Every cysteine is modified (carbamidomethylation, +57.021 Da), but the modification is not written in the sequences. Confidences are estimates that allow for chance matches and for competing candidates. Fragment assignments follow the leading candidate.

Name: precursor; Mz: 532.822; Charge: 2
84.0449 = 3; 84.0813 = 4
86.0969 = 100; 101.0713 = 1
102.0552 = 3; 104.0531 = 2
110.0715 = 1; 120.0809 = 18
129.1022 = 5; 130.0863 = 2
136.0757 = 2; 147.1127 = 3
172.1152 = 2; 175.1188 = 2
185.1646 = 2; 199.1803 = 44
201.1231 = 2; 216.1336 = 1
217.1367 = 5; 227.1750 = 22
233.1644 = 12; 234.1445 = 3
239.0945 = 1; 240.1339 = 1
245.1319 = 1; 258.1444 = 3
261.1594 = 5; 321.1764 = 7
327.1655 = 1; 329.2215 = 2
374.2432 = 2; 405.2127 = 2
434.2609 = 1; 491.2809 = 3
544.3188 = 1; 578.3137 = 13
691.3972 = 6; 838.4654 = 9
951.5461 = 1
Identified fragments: K-NH3 immonium at 84.0813; L/I immonium at 86.0969; F immonium at 120.0809; y1-H2O at 129.1022; y1-NH3 at 130.0863; y1 at 147.1127; a2 at 199.1803; int(IS) at 201.1231; y2-H2O at 216.1336; b2 at 227.1750; int(LF-CO) at 233.1644; y2 at 234.1445; int(ISG-H2O) at 240.1339; int(ISG) at 258.1444; int(LF) at 261.1594; y3 at 321.1764; b3 at 374.2432; int(FISG) at 405.2127; y4 at 434.2609; y5 at 491.2809; y6 at 578.3137; y7 at 691.3972; y8 at 838.4654; y9 at 951.5461
Sequences that fit:
1) ILFISGLSSK | secure
Formula: C50H85N11O14
Backbone bonds with an ion: 9 of 9
Species: Aliivibrio salmonicida

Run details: The sample under study is from Aliivibrio salmonicida LFI1238. Sample conditions: strain: LFI1238; medium: minimal medium with 1% beta-chitin as sole carbon source; time: mid-exponential phase. Proteolysis: trypsin. Instrument: Q Exactive; fragmentation: HCD.